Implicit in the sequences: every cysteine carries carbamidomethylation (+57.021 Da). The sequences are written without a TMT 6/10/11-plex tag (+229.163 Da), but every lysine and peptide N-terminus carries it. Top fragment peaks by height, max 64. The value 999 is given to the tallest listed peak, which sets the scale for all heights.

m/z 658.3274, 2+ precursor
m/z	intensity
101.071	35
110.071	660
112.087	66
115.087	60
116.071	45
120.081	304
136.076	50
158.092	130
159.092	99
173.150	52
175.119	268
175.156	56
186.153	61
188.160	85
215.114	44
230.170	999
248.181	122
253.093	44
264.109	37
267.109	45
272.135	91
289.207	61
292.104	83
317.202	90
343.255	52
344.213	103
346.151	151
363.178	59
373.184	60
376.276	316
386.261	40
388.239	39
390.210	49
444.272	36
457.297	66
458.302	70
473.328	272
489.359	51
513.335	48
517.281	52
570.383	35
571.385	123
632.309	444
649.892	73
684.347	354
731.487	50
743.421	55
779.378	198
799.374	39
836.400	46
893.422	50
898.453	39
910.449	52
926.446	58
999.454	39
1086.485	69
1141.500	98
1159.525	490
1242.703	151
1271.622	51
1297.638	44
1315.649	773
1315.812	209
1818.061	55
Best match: SAEDFFTGGR [confident, 99%]
Modifications: only the fixed ones
Elemental formula: C55[13C]4H87N14[15N]O19
Precursor error: -0.4 ppm
Intensity explained: 49%
Bond coverage: 7 of 9
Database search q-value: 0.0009
Protein match: Sodium/iodide cotransporter (SLC5A5, Q92911)
Residues: 43-52
Protein's organism: Homo sapiens
Observed mass: 1314.640 Da
Order not fixed by the main ion series: T7-G9
Peak identities: {"112.087": "imm. R-NH3", "120.081": "imm. F", "158.092": "y1-NH3", "175.119": "y1", "215.114": "y2-NH3", "230.170": "tag ion", "272.135": "y3-NH3", "289.207": "a1", "317.202": "b1", "373.184": "y4-NH3", "388.239": "b2", "390.210": "y4", "517.281": "b3", "632.309": "b4", "684.347": "y6", "779.378": "b5", "799.374": "y7", "898.453": "a6", "926.446": "b6", "999.454": "y9", "1315.649": "prec"}

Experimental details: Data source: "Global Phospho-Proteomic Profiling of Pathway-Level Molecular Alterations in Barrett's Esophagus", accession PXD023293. Organism: Homo sapiens. Enzymatic digestion was performed using trypsin. These spectra were measured on Q Exactive HF-X. Fragments with a clear isotope pattern were recalculated as singly charged ions.